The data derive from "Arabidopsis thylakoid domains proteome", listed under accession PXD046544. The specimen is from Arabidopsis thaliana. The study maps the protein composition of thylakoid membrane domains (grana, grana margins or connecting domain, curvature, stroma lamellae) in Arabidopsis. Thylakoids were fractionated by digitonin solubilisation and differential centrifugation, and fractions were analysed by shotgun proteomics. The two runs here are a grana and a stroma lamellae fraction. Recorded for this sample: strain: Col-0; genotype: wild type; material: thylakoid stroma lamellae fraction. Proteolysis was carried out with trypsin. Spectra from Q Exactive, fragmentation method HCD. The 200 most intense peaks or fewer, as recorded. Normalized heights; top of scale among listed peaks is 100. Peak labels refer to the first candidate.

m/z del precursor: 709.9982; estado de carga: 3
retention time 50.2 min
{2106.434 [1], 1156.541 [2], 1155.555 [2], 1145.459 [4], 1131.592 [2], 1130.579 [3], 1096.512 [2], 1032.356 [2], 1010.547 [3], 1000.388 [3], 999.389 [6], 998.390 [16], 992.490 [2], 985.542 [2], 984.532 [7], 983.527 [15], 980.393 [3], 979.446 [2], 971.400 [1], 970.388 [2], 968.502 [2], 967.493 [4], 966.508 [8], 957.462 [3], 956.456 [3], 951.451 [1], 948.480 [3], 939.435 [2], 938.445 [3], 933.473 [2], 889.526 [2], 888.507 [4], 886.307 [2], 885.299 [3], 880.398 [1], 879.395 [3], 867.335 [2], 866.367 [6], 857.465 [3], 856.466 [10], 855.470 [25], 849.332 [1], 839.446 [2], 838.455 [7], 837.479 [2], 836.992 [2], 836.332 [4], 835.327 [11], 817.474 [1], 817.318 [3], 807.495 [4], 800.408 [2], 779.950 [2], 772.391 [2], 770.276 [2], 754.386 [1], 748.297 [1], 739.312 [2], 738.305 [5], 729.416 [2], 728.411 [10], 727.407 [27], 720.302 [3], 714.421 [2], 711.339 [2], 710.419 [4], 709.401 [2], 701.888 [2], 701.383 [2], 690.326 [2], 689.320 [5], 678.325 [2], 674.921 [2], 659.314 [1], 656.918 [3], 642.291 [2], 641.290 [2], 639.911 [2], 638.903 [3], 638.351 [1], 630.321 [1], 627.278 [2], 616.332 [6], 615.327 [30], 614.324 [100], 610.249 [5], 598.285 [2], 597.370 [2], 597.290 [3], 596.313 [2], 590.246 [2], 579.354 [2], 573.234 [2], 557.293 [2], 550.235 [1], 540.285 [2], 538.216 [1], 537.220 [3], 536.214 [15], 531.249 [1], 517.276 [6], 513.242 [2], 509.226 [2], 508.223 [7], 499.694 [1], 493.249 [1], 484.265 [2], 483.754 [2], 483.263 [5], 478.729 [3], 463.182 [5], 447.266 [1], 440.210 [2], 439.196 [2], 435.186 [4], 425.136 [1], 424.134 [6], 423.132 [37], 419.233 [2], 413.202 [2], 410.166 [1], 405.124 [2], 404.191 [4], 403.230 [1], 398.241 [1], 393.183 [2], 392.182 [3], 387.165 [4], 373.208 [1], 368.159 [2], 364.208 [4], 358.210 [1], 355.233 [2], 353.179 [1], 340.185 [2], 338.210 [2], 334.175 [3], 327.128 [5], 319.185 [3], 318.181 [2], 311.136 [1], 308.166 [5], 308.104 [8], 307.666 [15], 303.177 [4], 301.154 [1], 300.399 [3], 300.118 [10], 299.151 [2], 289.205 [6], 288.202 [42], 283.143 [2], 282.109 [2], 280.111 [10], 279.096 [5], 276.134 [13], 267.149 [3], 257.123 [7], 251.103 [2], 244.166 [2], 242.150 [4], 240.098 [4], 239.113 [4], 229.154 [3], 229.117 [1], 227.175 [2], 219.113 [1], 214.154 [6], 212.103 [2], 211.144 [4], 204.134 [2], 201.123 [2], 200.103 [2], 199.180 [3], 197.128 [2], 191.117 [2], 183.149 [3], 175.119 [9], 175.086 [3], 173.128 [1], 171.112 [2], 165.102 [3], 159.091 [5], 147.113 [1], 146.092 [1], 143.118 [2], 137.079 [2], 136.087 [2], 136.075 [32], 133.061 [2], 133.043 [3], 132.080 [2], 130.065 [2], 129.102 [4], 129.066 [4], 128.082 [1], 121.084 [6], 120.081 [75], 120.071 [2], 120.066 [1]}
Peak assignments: y1 (175.119), y2 (288.202), y3 (403.230), y4 (517.276), y5 (614.324), y5++ (307.666), y6 (727.407), y6++ (364.208), y7 (855.470), y8 (983.527), b2 (308.104), b3 (423.132), b4 (536.214), b6 (720.302), b7 (835.327), b8 (998.390), b9 (1145.459), y5-H2O (596.313), y5-NH3 (597.290), y5-NH3++ (299.151), y7-H2O++ (419.233), y8-NH3 (966.508), y8-H2O++ (483.263), y8-NH3++ (483.754), y9-NH3++ (557.293), b3-H2O (405.124), b7-H2O (817.318), a1 (133.043), a2 (280.111), a4 (508.223), int LP-CO (183.149), int DL-CO (201.123), int LP (211.144), int PN (212.103), int QL-CO (214.154), int DL (229.117), int QL (242.150), int DY-CO (251.103), int QQ (257.123), int FQ (276.134), int DY (279.096), int PSD-H2O (282.109), int YF-CO (283.143), int PSD (300.118), int YF (311.136), int PND (327.128), int FQQ (404.191), int DLPS (413.202), int YFQ (439.196), int LPND (440.210), int PSDY (463.182), int PSDYF (610.249), int PSDYFQ (738.305), immonium F (120.081), immonium Y (136.075), immonium F iso1 (121.084), immonium Y iso1 (137.079), y2 iso1 (289.205), y5++ iso1 (308.166), b3 iso1 (424.134), b3 iso2 (425.136), a4 iso1 (509.226), b4 iso1 (537.220), y5 iso1 (615.327), y5 iso2 (616.332), y6 iso1 (728.411), y6 iso2 (729.416), int PSDYFQ iso1 (739.312), b7 iso1 (836.332), y7 iso1 (856.466), y7 iso2 (857.465), y8 iso1 (984.532), y8 iso2 (985.542), b8 iso1 (999.389), b8 iso2 (1000.388)
Match: C(cam)FDLPSDYFQQLPNDLR (confidence 0.99)
Calculated monoisotopic mass: 2126.9731 Da
Bond coverage: 14 of 16
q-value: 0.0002
Order taken from the database: C1-F2, P5-S6